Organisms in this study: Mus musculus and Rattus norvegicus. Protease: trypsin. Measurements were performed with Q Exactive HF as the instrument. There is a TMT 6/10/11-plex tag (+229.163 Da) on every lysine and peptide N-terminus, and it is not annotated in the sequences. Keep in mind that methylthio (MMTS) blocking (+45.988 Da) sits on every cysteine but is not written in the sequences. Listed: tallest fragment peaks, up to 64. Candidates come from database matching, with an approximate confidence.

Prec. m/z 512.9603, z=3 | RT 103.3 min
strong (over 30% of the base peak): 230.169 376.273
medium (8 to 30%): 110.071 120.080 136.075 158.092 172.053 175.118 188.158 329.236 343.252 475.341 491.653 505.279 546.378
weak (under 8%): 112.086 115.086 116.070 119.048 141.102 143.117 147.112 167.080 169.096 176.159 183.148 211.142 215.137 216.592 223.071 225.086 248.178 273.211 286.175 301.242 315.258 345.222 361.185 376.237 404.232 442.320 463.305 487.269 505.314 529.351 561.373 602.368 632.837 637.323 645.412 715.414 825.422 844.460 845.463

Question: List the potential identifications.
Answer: SSTPIEM[+15.9949]AVK
ID confidence: 0.99

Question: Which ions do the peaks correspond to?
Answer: 230.17 is cleaved tag, 376.27 is y1, 505.28 is b3, 475.34 is y2, 546.38 is y3, 715.41 is b5, 487.27 is b3-H2O, 529.35 is y3-NH3, 404.23 is b2, 844.46 is b6, 376.24 is a2

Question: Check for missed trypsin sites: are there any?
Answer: No missed sites.

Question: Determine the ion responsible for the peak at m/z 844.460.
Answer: m/z: 844.460 | Ion: b6 | Description: the first 6 residues (SSTPIE), charge 1+